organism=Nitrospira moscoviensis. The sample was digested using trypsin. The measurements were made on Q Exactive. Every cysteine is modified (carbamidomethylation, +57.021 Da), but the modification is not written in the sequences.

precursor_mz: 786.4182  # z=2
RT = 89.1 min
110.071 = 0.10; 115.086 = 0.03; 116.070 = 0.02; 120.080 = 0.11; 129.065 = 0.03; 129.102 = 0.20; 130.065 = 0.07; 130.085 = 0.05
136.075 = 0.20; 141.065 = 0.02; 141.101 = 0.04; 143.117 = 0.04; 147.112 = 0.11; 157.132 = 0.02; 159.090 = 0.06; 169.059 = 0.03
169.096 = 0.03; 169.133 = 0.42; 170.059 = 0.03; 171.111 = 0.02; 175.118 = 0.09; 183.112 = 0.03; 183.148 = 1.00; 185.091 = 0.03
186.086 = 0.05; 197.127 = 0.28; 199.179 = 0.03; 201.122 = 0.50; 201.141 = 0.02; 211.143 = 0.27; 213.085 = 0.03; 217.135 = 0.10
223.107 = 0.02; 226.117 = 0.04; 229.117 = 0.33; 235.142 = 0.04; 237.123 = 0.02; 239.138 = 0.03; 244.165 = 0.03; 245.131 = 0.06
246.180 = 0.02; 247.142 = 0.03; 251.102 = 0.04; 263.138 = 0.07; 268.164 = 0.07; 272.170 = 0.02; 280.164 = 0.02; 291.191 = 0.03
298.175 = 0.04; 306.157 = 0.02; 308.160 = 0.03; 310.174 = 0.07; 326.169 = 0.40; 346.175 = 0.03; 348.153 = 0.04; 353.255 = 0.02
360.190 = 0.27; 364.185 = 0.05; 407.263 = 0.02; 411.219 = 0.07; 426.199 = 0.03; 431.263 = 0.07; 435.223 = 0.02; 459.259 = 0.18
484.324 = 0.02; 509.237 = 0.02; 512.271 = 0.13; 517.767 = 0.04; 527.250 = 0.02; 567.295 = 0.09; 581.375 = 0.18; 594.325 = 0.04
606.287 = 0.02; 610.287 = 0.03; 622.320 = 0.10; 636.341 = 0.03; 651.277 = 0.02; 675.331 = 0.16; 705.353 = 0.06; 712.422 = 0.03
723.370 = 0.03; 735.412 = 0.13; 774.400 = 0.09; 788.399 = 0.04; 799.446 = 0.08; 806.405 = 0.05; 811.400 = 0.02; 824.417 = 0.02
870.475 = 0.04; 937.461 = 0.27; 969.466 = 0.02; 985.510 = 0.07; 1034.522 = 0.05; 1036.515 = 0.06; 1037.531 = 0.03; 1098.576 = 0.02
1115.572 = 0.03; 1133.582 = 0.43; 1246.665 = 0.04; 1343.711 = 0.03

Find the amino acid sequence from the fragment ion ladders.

The precursor m/z of 786.4182 at charge 2+ translates to a neutral mass of 1570.822 Da.

y series (read from the C-terminus; start 19.018, water plus a proton):
y1 147.112: +128.094 = K
y2 310.174: +163.062 = Y
y3 411.219: +101.045 = T
y4 512.271: +101.052 = T
y5 675.331: +163.060 = Y
y6 774.400: +99.069 = V
y7 937.461: +163.061 = Y
y9 1133.582: +196.121 = a gap consistent with P + V
y10 1246.665: +113.083 = L/I
y11 1343.711: +97.046 = P
MH+ - last y ion: 228.12 = a gap consistent with D + L/I, or E + V

The b series is read from the N-terminus and starts from a proton (1.007):
b2 229.117: +228.110 = a gap consistent with D + L/I, or E + V, or M + P
b3 326.169: +97.052 = P

These singly charged ions give only part of the sequence: (228.110 Da)PL(196.121 Da)YVYTTYK. Mass does not tell L from I, so L stands for either.

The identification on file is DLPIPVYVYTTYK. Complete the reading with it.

DL weighs 228.111, for the gap of 228.110.
PV weighs 196.121, for the gap of 196.121.
The whole peptide comes to 1570.828 Da, against 1570.822 measured.

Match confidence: secure, 99%
Fragment matches:
a2 201.12
y9 1133.58
b3 326.17
b2 229.12
y7 937.46
internal-PVY 360.19
y1-H2O 129.10
Imm-Y 136.08
internal-PVYV 459.26
y5 675.33
y4 512.27
y1 147.11
internal-PVYVY 622.32
y6 774.40
y9^2+ 567.30
y3 411.22
y2 310.17
internal-VYT 364.19
y1-NH3 130.09
a3 298.18
y10 1246.67
internal-PVYVYT 723.37
internal-YVY 426.20
y9-H2O 1115.57
internal-VYT-H2O 346.18
y11 1343.71
b3-H2O 308.16
internal-YVYT 527.25
internal-PIPV 407.26